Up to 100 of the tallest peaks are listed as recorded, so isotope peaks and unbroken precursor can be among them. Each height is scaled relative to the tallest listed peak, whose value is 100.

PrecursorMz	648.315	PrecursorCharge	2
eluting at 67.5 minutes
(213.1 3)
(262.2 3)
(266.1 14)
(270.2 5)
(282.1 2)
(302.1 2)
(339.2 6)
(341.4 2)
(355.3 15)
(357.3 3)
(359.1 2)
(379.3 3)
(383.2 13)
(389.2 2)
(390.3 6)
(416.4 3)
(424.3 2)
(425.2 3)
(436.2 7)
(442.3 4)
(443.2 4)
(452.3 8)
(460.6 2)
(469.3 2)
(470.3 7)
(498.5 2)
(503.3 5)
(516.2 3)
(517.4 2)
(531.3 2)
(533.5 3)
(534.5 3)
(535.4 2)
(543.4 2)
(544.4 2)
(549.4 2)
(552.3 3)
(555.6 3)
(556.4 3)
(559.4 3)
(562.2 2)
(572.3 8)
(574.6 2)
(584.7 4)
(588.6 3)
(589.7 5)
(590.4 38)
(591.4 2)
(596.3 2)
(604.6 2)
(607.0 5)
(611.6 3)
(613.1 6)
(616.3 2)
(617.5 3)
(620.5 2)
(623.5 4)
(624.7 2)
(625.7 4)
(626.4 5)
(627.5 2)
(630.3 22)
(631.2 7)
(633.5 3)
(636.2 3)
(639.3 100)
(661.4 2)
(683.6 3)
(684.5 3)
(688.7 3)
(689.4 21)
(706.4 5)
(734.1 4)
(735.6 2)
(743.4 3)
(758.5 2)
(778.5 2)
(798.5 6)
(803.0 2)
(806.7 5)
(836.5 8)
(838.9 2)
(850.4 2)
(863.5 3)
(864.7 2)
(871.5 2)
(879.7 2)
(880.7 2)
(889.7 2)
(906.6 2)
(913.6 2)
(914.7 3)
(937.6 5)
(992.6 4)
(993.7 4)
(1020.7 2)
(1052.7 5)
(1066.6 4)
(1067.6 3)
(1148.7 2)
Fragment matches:
* 262.2 = y2
* 359.1 = b3
* 390.3 = y3
* 503.3 = y4
* 572.3 = y5-H2O
* 590.4 = y5
* 591.4 = y5 isotope
* 639.3 = precursor-H2O++
* 689.4 = y6
* 706.4 = b6
* 836.5 = y7
* 906.6 = b8
* 937.6 = y8
Top candidate: QDDTFVSLQSR
Match confidence: 99%
Modifications: none | Chemical formula: C54H86N16O21 | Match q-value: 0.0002 | Organism: Bacillus subtilis | Neutral mass: 1294.615 Da

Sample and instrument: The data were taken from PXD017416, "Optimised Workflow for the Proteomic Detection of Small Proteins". Sample species: Bacillus subtilis subsp. subtilis str. 168. Conditions of this sample: strain: 168 trp+; material: cells; extract: trypsin digest; method: LTQ Orbitrap Elite, CID. Peptides were generated by digestion with trypsin. Dissociation method: CID. Low-resolution MS/MS; allow 0.5 m/z on fragment masses.